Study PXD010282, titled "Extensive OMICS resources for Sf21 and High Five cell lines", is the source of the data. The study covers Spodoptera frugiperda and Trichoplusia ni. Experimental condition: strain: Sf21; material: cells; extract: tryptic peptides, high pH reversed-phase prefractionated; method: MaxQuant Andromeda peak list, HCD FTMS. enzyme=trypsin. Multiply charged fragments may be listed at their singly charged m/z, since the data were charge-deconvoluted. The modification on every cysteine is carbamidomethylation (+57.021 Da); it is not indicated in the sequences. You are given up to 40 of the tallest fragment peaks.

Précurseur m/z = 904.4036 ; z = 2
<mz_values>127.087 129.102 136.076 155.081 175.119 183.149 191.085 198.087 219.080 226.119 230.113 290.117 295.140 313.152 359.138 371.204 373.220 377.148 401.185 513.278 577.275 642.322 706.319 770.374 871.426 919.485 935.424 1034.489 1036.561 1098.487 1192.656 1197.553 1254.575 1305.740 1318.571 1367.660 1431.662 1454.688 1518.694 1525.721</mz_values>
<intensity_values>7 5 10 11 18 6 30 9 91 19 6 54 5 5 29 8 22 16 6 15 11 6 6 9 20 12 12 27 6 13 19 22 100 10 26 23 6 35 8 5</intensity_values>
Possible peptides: {"M(ox)AASIGYYTQEGM(ox)PTR": "secure, 99%"}
Formula: C76H118N20O27S2; Theoretical neutral mass: 1806.7917 Da; Precursor mass error: +0.5 ppm; Share of listed intensity explained: 87%; Backbone bonds with an ion: 10 of 15; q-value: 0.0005; Measured neutral mass: 1806.793 Da; Residues the ladder does not order: M1-A2, G6-Y7, T9-Q10, G12-M13, P14-T15
Assigned peaks:
| m/z | ion |
|---|---|
| 175.119 | y1 |
| 373.220 | y3 |
| 577.275 | y5 |
| 706.319 | y6 |
| 935.424 | y8 |
| 1098.487 | y9 |
| 1318.571 | y11 |
| 1431.662 | y12 |
| 1518.694 | y13 |
| 219.080 | b2 |
| 290.117 | b3 |
| 377.148 | b4 |
| 513.278 | y5-CH4SO |
| 642.322 | y6-CH4SO |
| 770.374 | y7-CH4SO |
| 871.426 | y8-CH4SO |
| 1034.489 | y9-CH4SO |
| 1197.553 | y10-CH4SO |
| 1254.575 | y11-CH4SO |
| 1367.660 | y12-CH4SO |
| 1454.688 | y13-CH4SO |
| 1525.721 | y14-CH4SO |
| 155.081 | b2-CH4SO |
| 226.119 | b3-CH4SO |
| 313.152 | b4-CH4SO |
| 359.138 | b4-H2O |
| 191.085 | a2 |
| 230.113 | internal TQ |
| 136.076 | imm. Y |